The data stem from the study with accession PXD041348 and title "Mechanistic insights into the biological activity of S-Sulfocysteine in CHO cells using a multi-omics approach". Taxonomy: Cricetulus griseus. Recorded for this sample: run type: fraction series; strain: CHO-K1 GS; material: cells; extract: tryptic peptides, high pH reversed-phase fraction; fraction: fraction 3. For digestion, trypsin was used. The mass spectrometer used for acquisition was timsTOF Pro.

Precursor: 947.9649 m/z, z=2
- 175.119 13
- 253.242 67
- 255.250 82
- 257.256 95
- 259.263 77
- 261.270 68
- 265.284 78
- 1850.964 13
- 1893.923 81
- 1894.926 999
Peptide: [+304.2071]-ADVTSGNTVYFTC[+57.0215]R
ID confidence: uncertain
Competing matches: n/a
Neutral mass: 1893.915 Da
Interpreted peaks: 175.119 y(1), 1894.926 p